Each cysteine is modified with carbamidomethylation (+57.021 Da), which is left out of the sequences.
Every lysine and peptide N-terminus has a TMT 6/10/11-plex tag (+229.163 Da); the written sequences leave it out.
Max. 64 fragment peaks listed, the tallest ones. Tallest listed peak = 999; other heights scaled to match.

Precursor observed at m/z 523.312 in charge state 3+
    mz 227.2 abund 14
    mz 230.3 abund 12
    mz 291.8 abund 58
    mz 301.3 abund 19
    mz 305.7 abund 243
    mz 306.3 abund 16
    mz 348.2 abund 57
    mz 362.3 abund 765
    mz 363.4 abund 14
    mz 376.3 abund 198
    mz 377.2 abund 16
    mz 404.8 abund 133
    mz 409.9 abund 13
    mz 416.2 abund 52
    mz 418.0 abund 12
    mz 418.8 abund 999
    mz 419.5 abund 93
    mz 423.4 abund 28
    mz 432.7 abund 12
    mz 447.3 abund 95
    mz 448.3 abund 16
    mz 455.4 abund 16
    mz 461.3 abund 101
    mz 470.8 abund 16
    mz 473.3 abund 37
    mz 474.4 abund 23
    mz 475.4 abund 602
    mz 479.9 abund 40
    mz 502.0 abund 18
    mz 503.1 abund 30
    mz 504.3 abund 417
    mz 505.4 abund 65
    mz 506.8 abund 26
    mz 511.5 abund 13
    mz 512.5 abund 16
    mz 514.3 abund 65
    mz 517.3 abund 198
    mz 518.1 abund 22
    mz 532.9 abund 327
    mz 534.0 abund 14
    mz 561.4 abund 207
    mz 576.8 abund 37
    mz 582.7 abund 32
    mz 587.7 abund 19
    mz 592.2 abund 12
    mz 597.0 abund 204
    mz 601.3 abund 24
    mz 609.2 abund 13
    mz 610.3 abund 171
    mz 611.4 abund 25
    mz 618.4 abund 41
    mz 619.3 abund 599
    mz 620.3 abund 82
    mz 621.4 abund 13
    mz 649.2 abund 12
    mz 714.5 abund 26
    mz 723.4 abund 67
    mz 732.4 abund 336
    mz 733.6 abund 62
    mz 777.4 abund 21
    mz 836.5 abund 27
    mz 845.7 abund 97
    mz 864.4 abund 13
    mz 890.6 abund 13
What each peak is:
ion	m/z
y1 +K	376.3
y2 +A	447.3
y3 +G	504.3
y4 +D	619.3
y5 +I	732.4
y7^2 +LL	479.9
y9^2 +GH	576.8
b2 +AN[+0.9840]	416.2
b3 +G	473.3
b4 +H	610.3
b4^2	305.7
b5 +L	723.4
b5^2	362.3
b6 +L	836.5
b6^2	418.8
b7^2 +I	475.4
b8^2 +D	532.9
b9^2 +G	561.4
b10^2 +A	597.0
y4-H2O	601.3
precursor-H2O^3	517.3
y1 M+1	377.2
y2 M+1	448.3
y3 M+1	505.4
b4 M+1	611.4
y4 M+1	620.3
y5 M+1	733.6
Likeliest peptide: AN[+0.9840]GHLLIDGAK, 99%
PTMs: deamidation on N2
Share of listed intensity explained: 84%
Bonds covered: 9 of 10
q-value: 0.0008
From protein: leucine--tRNA ligase (PAPYR_1880, A0ABQ8URH5)
Residues: 740-750

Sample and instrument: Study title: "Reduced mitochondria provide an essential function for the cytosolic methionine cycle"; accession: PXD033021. The sample was sourced from Paratrimastix pyriformis. For digestion, trypsin was used. Mass spectrometer: Orbitrap Fusion. Fragmentation method: CID. Fragments were measured at unit resolution, so match them within 0.5 m/z.